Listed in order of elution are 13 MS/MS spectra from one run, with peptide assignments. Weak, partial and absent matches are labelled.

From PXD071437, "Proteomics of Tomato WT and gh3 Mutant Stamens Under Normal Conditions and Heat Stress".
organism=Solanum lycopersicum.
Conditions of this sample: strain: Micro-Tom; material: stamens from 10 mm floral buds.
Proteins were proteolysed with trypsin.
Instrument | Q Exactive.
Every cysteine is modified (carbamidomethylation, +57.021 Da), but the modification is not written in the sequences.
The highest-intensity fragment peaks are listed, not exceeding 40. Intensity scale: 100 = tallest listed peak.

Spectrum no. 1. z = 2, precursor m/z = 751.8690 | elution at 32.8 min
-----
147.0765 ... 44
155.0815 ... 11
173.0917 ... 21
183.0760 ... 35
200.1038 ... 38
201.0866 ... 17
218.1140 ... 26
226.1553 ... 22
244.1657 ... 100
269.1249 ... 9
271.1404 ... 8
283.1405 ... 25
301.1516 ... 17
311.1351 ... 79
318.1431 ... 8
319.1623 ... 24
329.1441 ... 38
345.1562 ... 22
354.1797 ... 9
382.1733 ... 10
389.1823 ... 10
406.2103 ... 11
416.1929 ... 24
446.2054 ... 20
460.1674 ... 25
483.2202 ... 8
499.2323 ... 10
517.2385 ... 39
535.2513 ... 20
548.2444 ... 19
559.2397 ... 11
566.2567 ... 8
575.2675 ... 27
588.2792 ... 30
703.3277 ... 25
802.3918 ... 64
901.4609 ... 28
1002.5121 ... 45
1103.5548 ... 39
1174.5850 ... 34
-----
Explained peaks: y2 +PK at 244.1657, y5 +TDD at 575.2675, y6 +Q at 703.3277, y7 +V at 802.3918, y8 +V at 901.4609, y9 +T at 1002.5121, y10 +T at 1103.5548, y11 +A at 1174.5850, b2 +EA at 201.0866, b3 +Q at 329.1441, y2-H2O at 226.1553, b2-H2O at 183.0760, b3-H2O at 311.1351, b4-H2O at 382.1733, b5-H2O at 483.2202, a2 at 173.0917, a3 at 301.1516, AQ internal at 200.1038, AQA internal at 271.1404, QTDD internal at 460.1674
Match: EAQATTVVQTDDPK [99%]
Modifications: none
Explained intensity: 64%
Stretches of unproven order: E1-A2, T10-D12, P13-K14

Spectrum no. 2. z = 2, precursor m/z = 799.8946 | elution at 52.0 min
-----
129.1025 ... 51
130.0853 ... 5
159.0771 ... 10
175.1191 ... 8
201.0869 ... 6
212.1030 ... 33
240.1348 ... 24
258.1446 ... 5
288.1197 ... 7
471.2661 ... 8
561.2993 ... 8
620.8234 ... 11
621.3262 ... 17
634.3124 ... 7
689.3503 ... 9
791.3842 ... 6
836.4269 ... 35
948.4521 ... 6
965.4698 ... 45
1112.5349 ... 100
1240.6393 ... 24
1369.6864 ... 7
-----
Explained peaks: y1 +R at 175.1191, y5 at 561.2993, y6 +Q at 689.3503, y7 +F at 836.4269, y8 +E at 965.4698, y9 +F at 1112.5349, y10 +K at 1240.6393, y10^2 at 620.8234, y11 +E at 1369.6864, b2 +AS at 159.0771, b6 at 634.3124, y8-NH3 at 948.4521, b3-H2O at 212.1030, prec-NH3^2 at 791.3842, AE internal at 201.0869, EK-H2O internal at 240.1348, EK internal at 258.1446, SAE internal at 288.1197, y10^2+i at 621.3262
Match: ASAEKFEFQAEVSR [99%]
Modifications: none
Explained intensity: 85%
Stretches of unproven order: A1-S2, A10-S13

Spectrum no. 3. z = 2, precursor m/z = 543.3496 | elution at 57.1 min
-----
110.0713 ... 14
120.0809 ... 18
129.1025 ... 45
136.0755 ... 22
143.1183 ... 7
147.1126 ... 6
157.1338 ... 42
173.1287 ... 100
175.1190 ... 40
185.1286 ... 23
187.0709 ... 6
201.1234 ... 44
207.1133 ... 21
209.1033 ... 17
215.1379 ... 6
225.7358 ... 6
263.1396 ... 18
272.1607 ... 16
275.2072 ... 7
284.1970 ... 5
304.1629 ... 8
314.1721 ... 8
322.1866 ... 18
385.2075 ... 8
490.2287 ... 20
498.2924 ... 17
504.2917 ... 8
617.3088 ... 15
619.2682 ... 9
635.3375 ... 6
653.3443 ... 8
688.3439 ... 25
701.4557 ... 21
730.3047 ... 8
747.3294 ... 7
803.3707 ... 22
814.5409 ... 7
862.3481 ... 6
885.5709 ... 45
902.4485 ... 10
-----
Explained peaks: y1 +K at 147.1126, y2 +K at 275.2072, y6 at 701.4557, y7 +I at 814.5409, y8 +A at 885.5709, b2 +TV at 201.1234, b3 +A at 272.1607, y1-H2O at 129.1025, a2 at 173.1287, IAE internal at 314.1721, AIAE internal at 385.2075
Match: TVAIAEIIKK [99%]
Modifications: none
Explained intensity: 42%
Stretches of unproven order: T1-V2, A5-I8
Likely co-fragmented peptide: ALVDAPDMVR, 2+, precursor 543.78. Ions: y1 at 175.1190, b2 at 185.1286, b3 at 284.1970, y5 at 617.3088, y6 at 688.3439, y7 at 803.3707

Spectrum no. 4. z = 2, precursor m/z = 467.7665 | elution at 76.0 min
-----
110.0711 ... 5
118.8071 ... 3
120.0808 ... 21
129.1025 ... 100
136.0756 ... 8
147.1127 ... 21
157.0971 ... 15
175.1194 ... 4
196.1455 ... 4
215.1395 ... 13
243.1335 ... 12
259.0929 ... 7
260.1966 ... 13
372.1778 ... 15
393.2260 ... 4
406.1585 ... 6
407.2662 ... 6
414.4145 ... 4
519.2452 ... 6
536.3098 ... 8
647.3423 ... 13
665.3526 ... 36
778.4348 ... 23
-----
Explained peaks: y1 +K at 147.1127, y2 +L at 260.1966, y3 +F at 407.2662, y4 +E at 536.3098, y5 +E at 665.3526, y6 +I at 778.4348, b2 +GV at 157.0971, y5-H2O at 647.3423, a2 at 129.1025, IE-CO internal at 215.1395, IE internal at 243.1335, EE internal at 259.0929, IEE internal at 372.1778, EEF internal at 406.1585, IEEF internal at 519.2452, imm F at 120.0808
Match: GVIEEFLK [99%]
Modifications: none
Explained intensity: 91%
Stretches of unproven order: G1-V2

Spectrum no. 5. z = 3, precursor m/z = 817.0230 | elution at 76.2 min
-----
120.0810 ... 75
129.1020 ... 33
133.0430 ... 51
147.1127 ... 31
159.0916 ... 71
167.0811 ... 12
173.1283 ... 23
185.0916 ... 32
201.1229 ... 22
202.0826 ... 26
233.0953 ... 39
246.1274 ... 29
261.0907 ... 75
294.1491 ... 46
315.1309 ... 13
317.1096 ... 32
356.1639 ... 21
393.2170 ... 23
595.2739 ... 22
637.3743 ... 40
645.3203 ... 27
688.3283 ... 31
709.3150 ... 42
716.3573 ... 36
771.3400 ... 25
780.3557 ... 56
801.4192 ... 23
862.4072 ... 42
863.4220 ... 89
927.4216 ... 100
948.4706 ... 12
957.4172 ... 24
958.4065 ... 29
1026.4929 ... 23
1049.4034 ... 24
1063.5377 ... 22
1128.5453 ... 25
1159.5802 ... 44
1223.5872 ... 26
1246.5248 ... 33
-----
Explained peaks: y1 +K at 147.1127, y2 +M[+15.9949] at 294.1491, y3 +V at 393.2170, y5 +SD at 595.2739, y6 +N at 709.3150, y7 +A at 780.3557, y8 +F at 927.4216, y9 +V at 1026.4929, b2 +EM at 261.0907, b9 at 1049.4034, y1-H2O at 129.1020, y6-CH4SO at 645.3203, y7-CH4SO at 716.3573, y8-CH4SO at 863.4220, y10-CH4SO at 1063.5377, b3-H2O at 356.1639, a2 at 233.0953, DAQ internal at 315.1309, SND internal at 317.1096, imm F at 120.0810, imm C(cam) at 133.0430
Match: EMISNDAQCLCTVFANSDVM[+15.9949]K [99%]
Modifications: oxidation on M20
Explained intensity: 61%
Stretches of unproven order: E1-M2, I3-C9, L10-T12, S17-D18

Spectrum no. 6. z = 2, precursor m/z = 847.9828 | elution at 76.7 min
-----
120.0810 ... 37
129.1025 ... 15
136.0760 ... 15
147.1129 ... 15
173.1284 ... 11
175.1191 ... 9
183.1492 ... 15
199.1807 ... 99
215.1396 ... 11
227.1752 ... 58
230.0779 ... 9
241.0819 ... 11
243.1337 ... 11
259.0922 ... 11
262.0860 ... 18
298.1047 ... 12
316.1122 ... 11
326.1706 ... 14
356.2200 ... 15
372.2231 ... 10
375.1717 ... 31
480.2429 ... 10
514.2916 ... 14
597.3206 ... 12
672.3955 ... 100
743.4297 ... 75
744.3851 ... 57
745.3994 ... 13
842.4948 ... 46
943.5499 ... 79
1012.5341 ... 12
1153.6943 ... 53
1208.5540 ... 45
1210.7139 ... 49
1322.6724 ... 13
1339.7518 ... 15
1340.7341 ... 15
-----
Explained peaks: y1 +K at 147.1129, y6 at 672.3955, y7 +A at 743.4297, y8 +V at 842.4948, y9 +T at 943.5499, y11 +PI at 1153.6943, y12 +G at 1210.7139, y13 +E at 1339.7518, b2 +II at 227.1752, b3 +E at 356.2200, y1-H2O at 129.1025, a2 at 199.1807, IT internal at 215.1396, EE-H2O internal at 241.0819, IE internal at 243.1337, EE internal at 259.0922, PLD internal at 326.1706
Match: IIEEGPITVAPLDTVK [99%]
Modifications: none
Explained intensity: 65%
Stretches of unproven order: P6-I7, P11-V15

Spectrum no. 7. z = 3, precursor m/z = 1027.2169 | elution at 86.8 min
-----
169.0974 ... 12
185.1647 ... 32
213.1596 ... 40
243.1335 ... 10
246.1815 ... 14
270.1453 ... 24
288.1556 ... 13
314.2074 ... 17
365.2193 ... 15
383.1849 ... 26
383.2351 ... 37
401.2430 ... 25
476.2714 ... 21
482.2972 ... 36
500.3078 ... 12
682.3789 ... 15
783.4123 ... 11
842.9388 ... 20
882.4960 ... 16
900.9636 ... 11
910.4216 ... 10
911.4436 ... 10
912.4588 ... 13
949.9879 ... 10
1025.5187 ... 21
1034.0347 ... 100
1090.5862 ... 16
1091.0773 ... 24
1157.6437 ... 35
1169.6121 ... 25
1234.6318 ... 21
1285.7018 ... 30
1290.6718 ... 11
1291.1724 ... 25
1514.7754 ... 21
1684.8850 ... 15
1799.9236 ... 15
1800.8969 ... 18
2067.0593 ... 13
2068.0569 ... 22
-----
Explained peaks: y2 +VK at 246.1815, y4 +TE at 476.2714, y10 at 1157.6437, y12 +GA at 1285.7018, y14 +ND at 1514.7754, y16 +GI at 1684.8850, y16^2 at 842.9388, y17 +D at 1799.9236, y18^2 +V at 949.9879, y20 +PA at 2067.0593, y20^2 at 1034.0347, y21^2 +L at 1090.5862, y23^2 +GT at 1169.6121, y25^2 +LE at 1290.6718, b2 +IV at 213.1596, b3 +T at 314.2074, b4 +S at 401.2430, b5 +V at 500.3078, y20-NH3^2 at 1025.5187, b5-H2O at 482.2972, b9-H2O at 882.4960, a2 at 185.1647, PA internal at 169.0974, LE internal at 243.1335, VTS-H2O internal at 270.1453, VTS internal at 288.1556, PKDELV internal at 682.3789, y25^2+i at 1291.1724, y20+i at 2068.0569
Match: IVTSVLEGTLPAVDGINDGAPKDELVTEVK [99%]
Modifications: none
Explained intensity: 77%
Stretches of unproven order: I1-V2, L6-E7, G8-T9, P11-A12, G15-I16, N17-D18, G19-A20, P21-V26, T27-E28, V29-K30

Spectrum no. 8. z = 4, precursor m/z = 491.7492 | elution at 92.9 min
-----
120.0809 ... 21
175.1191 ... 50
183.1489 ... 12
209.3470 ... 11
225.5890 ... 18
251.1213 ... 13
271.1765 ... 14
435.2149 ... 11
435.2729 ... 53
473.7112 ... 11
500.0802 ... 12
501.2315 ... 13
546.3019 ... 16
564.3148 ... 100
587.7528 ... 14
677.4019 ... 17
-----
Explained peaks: y1 +R at 175.1191, y3 +FL at 435.2729, y4 +E at 564.3148, y5 +L at 677.4019, b10^2 at 587.7528, y2-NH3 at 271.1765, y4-H2O at 546.3019, a2 at 251.1213, imm F at 120.0809
Match: MFHDKESMAPLLEFLR [90%]
Modifications: none
Explained intensity: 77%
Stretches of unproven order: M1-P10, F14-L15

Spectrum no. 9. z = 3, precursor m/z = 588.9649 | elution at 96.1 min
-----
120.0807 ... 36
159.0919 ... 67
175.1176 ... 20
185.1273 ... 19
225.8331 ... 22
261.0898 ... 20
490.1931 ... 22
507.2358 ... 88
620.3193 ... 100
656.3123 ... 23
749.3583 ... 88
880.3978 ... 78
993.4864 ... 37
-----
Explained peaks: y1 +R at 175.1176, y4 +ACT at 507.2358, y5 +I at 620.3193, y6 +E at 749.3583, y7 +M at 880.3978, y8 +I at 993.4864, b6-NH3 at 656.3123, IA internal at 185.1273, ME internal at 261.0898, imm W at 159.0919
Match: LTASNWVIMEIACTR [90%]
Modifications: only the fixed ones
Explained intensity: 87%
Stretches of unproven order: L1-V7, A12-T14

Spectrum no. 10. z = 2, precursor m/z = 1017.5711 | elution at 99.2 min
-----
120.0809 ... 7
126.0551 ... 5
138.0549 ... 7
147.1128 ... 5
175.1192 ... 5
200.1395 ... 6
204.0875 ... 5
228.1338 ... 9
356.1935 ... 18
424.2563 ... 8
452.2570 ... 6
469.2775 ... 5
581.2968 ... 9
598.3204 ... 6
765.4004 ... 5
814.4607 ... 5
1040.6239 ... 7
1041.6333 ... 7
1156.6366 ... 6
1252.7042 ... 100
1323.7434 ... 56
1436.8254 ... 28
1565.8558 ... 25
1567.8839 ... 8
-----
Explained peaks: y1 +R at 175.1192, y7 at 814.4607, y9 +LI at 1040.6239, y11 +PD at 1252.7042, y12 +A at 1323.7434, y13 +I at 1436.8254, y14 +E at 1565.8558, b4 at 356.1935, b5 +I at 469.2775, b6 +E at 598.3204, b6-NH3 at 581.2968, LN-CO internal at 200.1395, LN internal at 228.1338, y9+i at 1041.6333
Match: AGLNIEIAPDLIANQLNVR [90%]
Modifications: none
Explained intensity: 82%
Stretches of unproven order: A1-N4, P9-D10, A13-V18

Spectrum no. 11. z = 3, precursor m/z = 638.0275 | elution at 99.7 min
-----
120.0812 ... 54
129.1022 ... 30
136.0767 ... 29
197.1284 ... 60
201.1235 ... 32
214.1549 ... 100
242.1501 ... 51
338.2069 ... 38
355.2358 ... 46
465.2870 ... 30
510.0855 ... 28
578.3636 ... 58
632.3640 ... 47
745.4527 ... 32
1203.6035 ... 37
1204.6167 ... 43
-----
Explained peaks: y5 at 632.3640, y6 +L at 745.4527, y10 at 1203.6035, b2 +QI at 242.1501, b3 +L at 355.2358, y1-H2O at 129.1022, b3-NH3 at 338.2069, b4-H2O at 465.2870, b5-H2O at 578.3636, a2 at 214.1549, y10+i at 1204.6167
Match: QILQLIEEEALEIKDK [90%]
Modifications: none
Explained intensity: 72%
Stretches of unproven order: Q1-I2, Q4-I6, E7-A10, E12-K16

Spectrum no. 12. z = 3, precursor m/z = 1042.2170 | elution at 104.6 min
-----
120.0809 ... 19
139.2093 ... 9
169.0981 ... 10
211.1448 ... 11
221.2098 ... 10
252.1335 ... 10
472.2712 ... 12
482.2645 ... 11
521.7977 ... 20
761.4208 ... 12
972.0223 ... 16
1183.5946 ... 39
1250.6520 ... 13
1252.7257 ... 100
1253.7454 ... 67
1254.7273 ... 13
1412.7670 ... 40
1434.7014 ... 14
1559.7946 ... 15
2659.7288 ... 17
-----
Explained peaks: y6 at 761.4208, y9^2 +PAL at 521.7977, y11 +PL at 1252.7257, y12 +C at 1412.7670, y13 +F at 1559.7946, b12 at 1183.5946, b5-H2O at 482.2645, b15-H2O at 1434.7014, PA internal at 169.0981, PL internal at 211.1448, imm F at 120.0809
Match: LGTDIGIQGNVDPATLFCPLPALTDEIKR [60%]

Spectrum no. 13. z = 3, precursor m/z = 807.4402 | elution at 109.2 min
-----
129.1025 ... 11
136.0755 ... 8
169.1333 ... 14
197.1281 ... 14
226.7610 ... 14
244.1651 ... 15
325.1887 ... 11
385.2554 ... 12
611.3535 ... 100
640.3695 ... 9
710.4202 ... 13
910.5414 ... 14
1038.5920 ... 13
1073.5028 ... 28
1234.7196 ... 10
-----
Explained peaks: y3 +PLR at 385.2554, y5 +PE at 611.3535, y6 +V at 710.4202, y8 +SL at 910.5414, y9 +Q at 1038.5920, y11 +PV at 1234.7196, b10 at 1073.5028, PV-CO internal at 169.1333, PV internal at 197.1281, PVQ internal at 325.1887
Match: ESGLELELSDIPVQSLVPEPLR [90%]
Modifications: none
Explained intensity: 80%
Stretches of unproven order: E1-D10, P12-V13, S15-L16, P18-E19, P20-R22